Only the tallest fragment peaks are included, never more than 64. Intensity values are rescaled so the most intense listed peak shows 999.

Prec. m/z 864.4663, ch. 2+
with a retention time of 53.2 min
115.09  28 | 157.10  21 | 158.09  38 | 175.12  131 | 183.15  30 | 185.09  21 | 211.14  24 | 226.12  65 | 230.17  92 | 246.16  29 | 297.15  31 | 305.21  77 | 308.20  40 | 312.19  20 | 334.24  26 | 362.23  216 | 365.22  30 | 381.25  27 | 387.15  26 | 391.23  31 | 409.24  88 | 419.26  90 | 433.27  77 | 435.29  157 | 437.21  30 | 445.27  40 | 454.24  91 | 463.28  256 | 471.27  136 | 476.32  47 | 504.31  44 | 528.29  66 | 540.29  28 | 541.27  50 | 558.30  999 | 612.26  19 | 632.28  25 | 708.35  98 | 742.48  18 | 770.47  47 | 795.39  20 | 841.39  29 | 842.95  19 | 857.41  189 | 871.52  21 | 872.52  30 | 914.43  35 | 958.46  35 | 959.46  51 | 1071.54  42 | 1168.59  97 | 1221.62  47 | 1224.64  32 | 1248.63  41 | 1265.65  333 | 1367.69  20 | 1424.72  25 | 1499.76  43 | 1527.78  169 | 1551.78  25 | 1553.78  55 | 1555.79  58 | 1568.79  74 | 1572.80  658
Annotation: 157.10 is int. PS-CO; 158.09 is y1-NH3; 175.12 is y1; 183.15 is int. PL-CO; 185.09 is int. PS; 211.14 is int. PL; 226.12 is int. PQ; 246.16 is y2; 297.15 is int. PQA; 305.21 is tag ion; 308.20 is int. PPL; 312.19 is int. PLT; 334.24 is a1; 362.23 is b1; 387.15 is int. PSDS; 409.24 is int. TPPL; 435.29 is a2; 445.27 is b2-H2O; 454.24 is y4-NH3; 463.28 is b2; 471.27 is y4; 540.29 is y5-H2O; 541.27 is y5-NH3; 558.30 is y5; 612.26 is int. PSDSPQ; 742.48 is a5; 770.47 is b5; 857.41 is y8; 871.52 is b6; 958.46 is y9; 1071.54 is y10; 1168.59 is y11; 1265.65 is y12
Candidate: (tmtpro)-GTPPLTPSDSPQAR
Probability correct: 0.99
Could also be: n/a
Modified residues: a TMTpro tag on the N-terminus | Calculated monoisotopic mass: 1726.9175 Da | Matched intensity: 62% | Backbone bonds with an ion: 10 of 13 | Protein: Zinc finger CCHC domain-containing protein 8 (Zcchc8, Q9CYA6) | Location: 494-507 | Species: Mus musculus | Observed mass: 1726.918 Da | Stretches of unproven order: P7-D9, P11-Q12

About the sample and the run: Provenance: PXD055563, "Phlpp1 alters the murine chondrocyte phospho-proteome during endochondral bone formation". The sample was taken from Mus musculus. Cleavage enzyme: trypsin. Acquisition was done on Orbitrap Fusion Lumos.